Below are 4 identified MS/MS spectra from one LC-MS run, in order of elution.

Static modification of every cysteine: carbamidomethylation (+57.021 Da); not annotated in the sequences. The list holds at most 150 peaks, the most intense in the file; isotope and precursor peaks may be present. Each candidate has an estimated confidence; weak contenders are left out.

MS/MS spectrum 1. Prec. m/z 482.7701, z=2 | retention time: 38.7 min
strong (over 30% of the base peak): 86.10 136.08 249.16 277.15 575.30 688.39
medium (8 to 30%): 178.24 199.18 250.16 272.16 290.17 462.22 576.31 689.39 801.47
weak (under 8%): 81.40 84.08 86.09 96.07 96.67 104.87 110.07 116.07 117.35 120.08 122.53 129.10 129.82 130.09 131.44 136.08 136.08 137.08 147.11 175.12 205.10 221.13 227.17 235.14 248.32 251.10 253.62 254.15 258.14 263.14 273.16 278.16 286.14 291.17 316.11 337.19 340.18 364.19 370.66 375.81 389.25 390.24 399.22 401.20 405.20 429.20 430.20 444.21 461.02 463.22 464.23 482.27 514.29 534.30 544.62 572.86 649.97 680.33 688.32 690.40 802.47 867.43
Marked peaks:
- immonium Y, 136.08
- a2+, 249.16
- y6+, 688.39
- y5+, 575.30
- b2+, 277.15
- immonium L/I, 86.10
- y4+, 462.22
- y2+, 290.17
- y6+ isotope, 689.39
- y7+, 801.47
- y2-H2O+, 272.16
- y5+ isotope, 576.31
- int LI-CO, 199.18
- a2+ isotope, 250.16
- int LI, 227.17
- b2+ isotope, 278.16
- y1+, 147.11
- y1-H2O+, 129.10
- int LGD, 286.14
- y7+ isotope, 802.47
- y4+ isotope, 463.22
- immonium Y isotope, 137.08
- y3+, 405.20
- int LGDE(me), 429.20
- b3+, 390.24
- int ILGD, 399.22
- y1-NH3+, 130.09
- int GDE(me), 316.11
- y2+ isotope, 291.17
- y6+ 2nd isotope, 690.40
- y4-H2O+, 444.21
- int LGDE(me) isotope, 430.20
- immonium K-NH3, 84.08
- y2-H2O+ isotope, 273.16
- y4+ 2nd isotope, 464.23
First choice: YLILGDE(me)K - 90%
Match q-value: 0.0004
Neutral mass: 963.526 Da
Order not shown by the fragments: none

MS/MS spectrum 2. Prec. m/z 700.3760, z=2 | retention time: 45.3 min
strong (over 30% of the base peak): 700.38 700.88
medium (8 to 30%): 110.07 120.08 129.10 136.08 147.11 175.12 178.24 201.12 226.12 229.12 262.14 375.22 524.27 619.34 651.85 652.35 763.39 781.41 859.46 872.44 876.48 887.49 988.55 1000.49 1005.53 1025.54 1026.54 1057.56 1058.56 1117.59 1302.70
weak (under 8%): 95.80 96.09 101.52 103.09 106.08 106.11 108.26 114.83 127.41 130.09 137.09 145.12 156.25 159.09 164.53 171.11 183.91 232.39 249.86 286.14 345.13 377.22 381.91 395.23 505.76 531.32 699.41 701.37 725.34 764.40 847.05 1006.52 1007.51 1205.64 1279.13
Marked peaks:
- prec++, 700.38
- prec++ isotope, 700.88
- b8+, 781.41
- y2+, 262.14
- y5+, 619.34
- y1+, 147.11
- y1-H2O+, 129.10
- immonium F, 120.08
- y8+, 876.48
- y12++, 651.85
- int LD, 229.12
- b5+, 524.27
- y9+, 1005.53
- y3+, 375.22
- y12++ isotope, 652.35
- y8-NH3+, 859.46
- b8-H2O+, 763.39
- y12+, 1302.70
- int SI, 201.12
- b10+, 1025.54
- b8-H2O+ isotope, 764.40
- y11+, 1205.64
- b4+, 395.23
- int EGV, 286.14
- y1-NH3+, 130.09
- prec++ 2nd isotope, 701.37
- b4-H2O+, 377.22
First choice: PPSIEGVTPFLDK - 99%
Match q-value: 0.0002
Neutral mass: 1398.737 Da
Order not shown by the fragments: S3-I4, G6-T8, P9-F10

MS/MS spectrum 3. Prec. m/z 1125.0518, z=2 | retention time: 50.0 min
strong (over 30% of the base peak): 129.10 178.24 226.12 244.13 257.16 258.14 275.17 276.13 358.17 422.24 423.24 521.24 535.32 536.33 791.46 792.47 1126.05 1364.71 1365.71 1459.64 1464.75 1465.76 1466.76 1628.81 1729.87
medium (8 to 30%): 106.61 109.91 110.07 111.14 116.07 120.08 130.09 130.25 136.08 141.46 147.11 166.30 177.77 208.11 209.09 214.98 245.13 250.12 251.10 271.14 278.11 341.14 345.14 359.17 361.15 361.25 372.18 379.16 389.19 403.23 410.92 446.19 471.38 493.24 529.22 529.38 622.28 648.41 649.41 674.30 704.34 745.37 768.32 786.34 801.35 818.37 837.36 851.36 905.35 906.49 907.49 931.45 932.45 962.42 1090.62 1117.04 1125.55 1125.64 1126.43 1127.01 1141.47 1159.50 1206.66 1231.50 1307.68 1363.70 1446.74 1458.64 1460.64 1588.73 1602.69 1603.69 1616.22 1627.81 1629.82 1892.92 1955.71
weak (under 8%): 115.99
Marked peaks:
- y3+, 422.24
- y4+, 535.32
- y2-NH3+, 258.14
- y1-H2O+, 129.10
- b3+, 358.17
- y13+ isotope, 1465.76
- y14+ isotope, 1628.81
- b2-H2O+, 226.12
- int FQ, 276.13
- y2-H2O+, 257.16
- y3+ isotope, 423.24
- y4+ isotope, 536.33
- y6+, 791.46
- y6+ isotope, 792.47
- y2+, 275.17
- b4+, 521.24
- y13+, 1464.75
- b2+, 244.13
- y13+ 2nd isotope, 1466.76
- int NY, 278.11
- y1+, 147.11
- y14+, 1627.81
- y14+ 2nd isotope, 1629.82
- b5+, 622.28
- int IDE(me), 372.18
- b3-NH3+, 341.14
- y12+, 1363.70
- immonium Y, 136.08
- y7+ isotope, 907.49
- immonium F, 120.08
- y5+, 648.41
- y7+, 906.49
- b6-NH3+, 768.32
- int NY-CO, 250.12
- a4+, 493.24
- b13+, 1458.64
- int NYT, 379.16
- int NYT-H2O, 361.15
- b10-H2O+, 1141.47
- b3+ isotope, 359.17
- y5+ isotope, 649.41
- y13-H2O+, 1446.74
- b14++, 801.35
- y1-NH3+, 130.09
- b10+, 1159.50
- y9+, 1090.62
- int GTDA, 345.14
First choice: DKNYTYTGTDAIDE(me)IIFQK - 90%
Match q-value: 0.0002
Neutral mass: 2248.089 Da
Order not shown by the fragments: D1-K2, G8-D10, A11-I12

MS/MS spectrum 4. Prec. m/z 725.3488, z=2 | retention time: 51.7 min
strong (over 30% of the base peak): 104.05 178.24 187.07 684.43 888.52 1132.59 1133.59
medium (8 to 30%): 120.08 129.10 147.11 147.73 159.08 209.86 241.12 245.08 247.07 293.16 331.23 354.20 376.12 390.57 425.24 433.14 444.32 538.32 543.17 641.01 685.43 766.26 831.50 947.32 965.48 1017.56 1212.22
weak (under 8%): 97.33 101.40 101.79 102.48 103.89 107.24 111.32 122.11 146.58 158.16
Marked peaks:
- y6+, 684.43
- y8+, 888.52
- y10+, 1132.59
- immonium M, 104.05
- b2+, 187.07
- y10+ isotope, 1133.59
- y6+ isotope, 685.43
- int PE(me)LA, 425.24
- y9+, 1017.56
- a2+, 159.08
- int DE, 245.08
- y3+, 331.23
- int MD, 247.07
- y4+, 444.32
- int MDE, 376.12
- b4+, 433.14
- y7+, 831.50
- immonium F, 120.08
- y1+, 147.11
- int PE(me)LAI, 538.32
- int PE(me)L, 354.20
- int PE(me), 241.12
- b7+, 766.26
- y1-H2O+, 129.10
First choice: DAMDEGFPE(me)LAIK - 90%
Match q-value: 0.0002
Species: Prevotella intermedia
Neutral mass: 1448.683 Da
Order not shown by the fragments: D1-A2, P8-E9, A11-I12

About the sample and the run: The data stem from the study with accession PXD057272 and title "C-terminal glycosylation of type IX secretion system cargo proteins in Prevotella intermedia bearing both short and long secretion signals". Organism(s): Prevotella intermedia ATCC 25611 = DSM 20706. Proteolysis: trypsin. Mass spectrometer: Orbitrap Fusion Lumos. Fragmentation method: HCD.